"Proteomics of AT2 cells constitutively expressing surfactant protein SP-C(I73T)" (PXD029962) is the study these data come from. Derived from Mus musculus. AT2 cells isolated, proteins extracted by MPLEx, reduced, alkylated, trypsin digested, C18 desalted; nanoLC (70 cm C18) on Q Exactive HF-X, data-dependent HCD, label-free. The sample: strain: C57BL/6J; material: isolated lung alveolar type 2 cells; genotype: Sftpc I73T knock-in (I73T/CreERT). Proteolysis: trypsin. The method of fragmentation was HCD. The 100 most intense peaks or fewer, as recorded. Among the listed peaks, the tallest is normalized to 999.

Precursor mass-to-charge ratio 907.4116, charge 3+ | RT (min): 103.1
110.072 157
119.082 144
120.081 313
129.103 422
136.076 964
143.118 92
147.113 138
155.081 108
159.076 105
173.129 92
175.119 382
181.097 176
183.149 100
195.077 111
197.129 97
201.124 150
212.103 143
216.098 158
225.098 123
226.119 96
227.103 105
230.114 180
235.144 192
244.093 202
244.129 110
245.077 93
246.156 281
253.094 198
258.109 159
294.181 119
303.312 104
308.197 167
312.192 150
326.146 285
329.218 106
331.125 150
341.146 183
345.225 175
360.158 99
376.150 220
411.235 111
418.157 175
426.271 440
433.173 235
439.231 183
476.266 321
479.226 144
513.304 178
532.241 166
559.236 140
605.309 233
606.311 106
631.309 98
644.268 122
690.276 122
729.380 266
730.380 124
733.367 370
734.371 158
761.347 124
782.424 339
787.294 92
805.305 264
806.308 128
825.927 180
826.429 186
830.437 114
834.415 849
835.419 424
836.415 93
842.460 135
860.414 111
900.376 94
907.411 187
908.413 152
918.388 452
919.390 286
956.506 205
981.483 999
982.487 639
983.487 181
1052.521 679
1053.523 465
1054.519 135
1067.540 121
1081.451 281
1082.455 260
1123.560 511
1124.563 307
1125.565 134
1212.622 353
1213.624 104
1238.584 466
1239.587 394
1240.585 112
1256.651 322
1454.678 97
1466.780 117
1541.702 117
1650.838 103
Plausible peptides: {"GEDKEMDIYVSSQDAAFTQEMVAR": "99%"}
PTMs: none | Formula: C114H178N30O43S2 | Mass error: +0.9 ppm | Intensity explained: 61% | Source protein: Aldehyde oxidase 3 (Aox3, G3X982) | Location: 760-783 | Neutral mass: 2719.213 Da | Order not fixed by the main ion series: G1-E5, V10-Q13
Interpreted peaks: 120.081 [imm(F)] | 136.076 [imm(Y)] | 159.076 [a2] | 175.119 [y1] | 212.103 [internal-TQ-H2O] | 216.098 [internal-SQ] | 230.114 [internal-TQ] | 244.093 [internal-QD] | 244.129 [internal-DK] | 245.077 [internal-ED] | 246.156 [y2] | 258.109 [internal-QE] | 331.125 [internal-SQD] | 345.225 [y3] | 360.158 [internal-MDI] | 418.157 [internal-SSQD] | 476.266 [y4] | 559.236 [b5] | 605.309 [y5] | 606.311 [y5 iso1] | 690.276 [b6] | 733.367 [y6] | 734.371 [y6 iso1] | 787.294 [b7-H2O] | 805.305 [b7] | 806.308 [b7 iso1] | 834.415 [y7] | 835.419 [y7 iso1] | 836.415 [y7 iso2] | 900.376 [b8-H2O] | 907.411 [prec 3+] | 918.388 [b8] | 919.390 [b8 iso1] | 981.483 [y8] | 982.487 [y8 iso1] | 983.487 [y8 iso2] | 1052.521 [y9] | 1053.523 [y9 iso1] | 1054.519 [y9 iso2] | 1081.451 [b9] | 1082.455 [b9 iso1] | 1123.560 [y10] | 1124.563 [y10 iso1] | 1125.565 [y10 iso2] | 1238.584 [y11] | 1239.587 [y11 iso1] | 1240.585 [y11 iso2]